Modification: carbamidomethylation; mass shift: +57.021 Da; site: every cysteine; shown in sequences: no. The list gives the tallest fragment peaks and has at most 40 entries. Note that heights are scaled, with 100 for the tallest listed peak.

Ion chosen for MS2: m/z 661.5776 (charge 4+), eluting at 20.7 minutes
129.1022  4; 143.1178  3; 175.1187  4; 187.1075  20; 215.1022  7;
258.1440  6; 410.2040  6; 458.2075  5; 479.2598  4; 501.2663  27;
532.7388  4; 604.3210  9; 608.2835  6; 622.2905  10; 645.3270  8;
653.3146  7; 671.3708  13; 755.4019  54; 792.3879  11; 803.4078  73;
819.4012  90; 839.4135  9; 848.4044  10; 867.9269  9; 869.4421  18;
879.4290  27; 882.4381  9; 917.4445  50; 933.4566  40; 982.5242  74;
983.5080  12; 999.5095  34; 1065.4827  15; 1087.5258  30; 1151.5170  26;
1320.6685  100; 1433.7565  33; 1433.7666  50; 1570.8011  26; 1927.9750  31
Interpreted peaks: 501.2663 y5; 671.3708 y7; 982.5242 y10; 1433.7666 y14; 1570.8011 y15; 999.5095 y19²⁺; 215.1022 b2; 129.1022 y1-H2O; 258.1440 y3-NH3; 187.1075 a2
Top hit: DVDTNTANEIHPEPKPVDGLPEGAK
Assignment confidence: good
Modified residues: none
Theoretical neutral mass: 2642.2824 Da
From protein: RCC1-like domain-containing protein (CHLRE_12g498450v5, A8JGJ7)
Position in protein: 419-443
Residues whose order the peaks leave open: D1-V2, D3-T6, A7-I10, P12-K15, P16-D18, G19-L20, P21-K25

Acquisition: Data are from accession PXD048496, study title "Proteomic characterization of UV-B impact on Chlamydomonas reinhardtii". In terms of species, the sample is from Chlamydomonas reinhardtii. Cleavage enzyme: trypsin. For these measurements the instrument was Q Exactive HF.